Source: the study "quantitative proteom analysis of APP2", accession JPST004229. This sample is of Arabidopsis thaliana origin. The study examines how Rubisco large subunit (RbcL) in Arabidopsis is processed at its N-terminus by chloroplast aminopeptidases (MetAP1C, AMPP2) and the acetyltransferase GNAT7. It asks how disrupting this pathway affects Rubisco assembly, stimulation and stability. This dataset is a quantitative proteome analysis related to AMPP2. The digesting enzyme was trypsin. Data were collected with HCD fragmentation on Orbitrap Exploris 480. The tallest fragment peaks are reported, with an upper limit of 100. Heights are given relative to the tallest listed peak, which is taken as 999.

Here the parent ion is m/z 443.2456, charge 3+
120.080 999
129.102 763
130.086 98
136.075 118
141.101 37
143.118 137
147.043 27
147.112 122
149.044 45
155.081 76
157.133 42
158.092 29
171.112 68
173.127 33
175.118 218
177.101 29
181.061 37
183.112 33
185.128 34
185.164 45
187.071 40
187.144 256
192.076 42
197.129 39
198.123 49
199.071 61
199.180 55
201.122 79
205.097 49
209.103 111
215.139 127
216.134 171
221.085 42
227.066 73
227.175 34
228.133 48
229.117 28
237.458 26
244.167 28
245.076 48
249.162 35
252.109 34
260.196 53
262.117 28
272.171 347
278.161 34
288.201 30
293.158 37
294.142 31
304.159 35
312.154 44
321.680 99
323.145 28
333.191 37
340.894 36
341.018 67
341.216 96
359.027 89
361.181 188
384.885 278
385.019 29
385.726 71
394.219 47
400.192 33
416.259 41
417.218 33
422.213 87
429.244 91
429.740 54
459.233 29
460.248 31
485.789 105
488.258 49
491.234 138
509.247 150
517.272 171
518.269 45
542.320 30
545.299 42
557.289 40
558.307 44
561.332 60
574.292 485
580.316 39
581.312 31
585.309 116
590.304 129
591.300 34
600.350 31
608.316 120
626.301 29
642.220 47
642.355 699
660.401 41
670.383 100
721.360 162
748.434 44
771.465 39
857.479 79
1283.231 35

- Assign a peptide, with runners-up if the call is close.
  EDLLSKPEQIR, high

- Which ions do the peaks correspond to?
  175.118 y1, 288.201 y2, 416.259 y3, 545.299 y4, 642.355 y5, 321.680 y5++, 385.726 y6++, 857.479 y7, 429.244 y7++, 485.789 y8++, 542.320 y9++, 245.076 b2, 158.092 y1-NH3, 227.066 b2-H2O